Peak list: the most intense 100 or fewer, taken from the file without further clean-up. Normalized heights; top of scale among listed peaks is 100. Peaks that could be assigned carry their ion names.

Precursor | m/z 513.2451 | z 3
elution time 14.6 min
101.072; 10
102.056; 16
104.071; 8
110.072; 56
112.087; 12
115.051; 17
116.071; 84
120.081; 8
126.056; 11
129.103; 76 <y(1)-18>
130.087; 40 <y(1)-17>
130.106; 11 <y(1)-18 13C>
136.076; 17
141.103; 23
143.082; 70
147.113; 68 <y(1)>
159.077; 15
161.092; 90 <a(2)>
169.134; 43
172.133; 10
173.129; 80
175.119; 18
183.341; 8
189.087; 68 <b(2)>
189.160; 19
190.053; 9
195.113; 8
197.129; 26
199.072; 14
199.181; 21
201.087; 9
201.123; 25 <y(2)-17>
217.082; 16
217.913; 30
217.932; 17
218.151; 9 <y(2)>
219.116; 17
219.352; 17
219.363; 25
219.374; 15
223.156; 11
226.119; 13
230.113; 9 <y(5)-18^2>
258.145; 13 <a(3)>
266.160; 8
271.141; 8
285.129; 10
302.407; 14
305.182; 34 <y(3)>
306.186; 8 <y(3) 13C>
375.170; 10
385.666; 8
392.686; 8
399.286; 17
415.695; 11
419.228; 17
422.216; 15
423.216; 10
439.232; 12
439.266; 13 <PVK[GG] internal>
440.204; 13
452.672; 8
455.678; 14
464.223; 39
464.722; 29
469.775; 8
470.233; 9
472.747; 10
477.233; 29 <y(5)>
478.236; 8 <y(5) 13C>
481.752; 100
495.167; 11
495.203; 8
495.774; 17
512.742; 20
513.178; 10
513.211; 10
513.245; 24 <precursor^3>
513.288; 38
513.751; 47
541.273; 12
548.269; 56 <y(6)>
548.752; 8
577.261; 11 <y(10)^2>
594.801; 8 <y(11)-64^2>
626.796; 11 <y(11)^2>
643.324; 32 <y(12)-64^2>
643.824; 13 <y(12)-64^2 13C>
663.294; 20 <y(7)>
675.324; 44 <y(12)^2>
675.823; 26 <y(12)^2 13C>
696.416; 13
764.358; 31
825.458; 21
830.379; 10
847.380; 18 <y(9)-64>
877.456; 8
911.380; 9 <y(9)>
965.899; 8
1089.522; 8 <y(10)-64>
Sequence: STPVK[GG]M[Oxidation]TDAGDSAK
Confidence in the match: 99%
Calculated monoisotopic mass: 1536.7090 Da; Error: +2.9 ppm; Explained intensity: 35%; Taxon: Homo sapiens; Residues whose order the peaks leave open: S1-T2, M6-T7, G10-D11

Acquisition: Origin (species): Homo sapiens. The sample: strain: U2OS; material: cells; treatment: MG132 (proteasome inhibitor); dose: 10 µM; time: 4 h; medium: DMEM with 10% fetal bovine serum; extract: diGly (K-ε-GG) antibody enrichment; fraction: pool P2. The protease used was trypsin. Spectra were acquired by HCD fragmentation; the instrument was Q Exactive.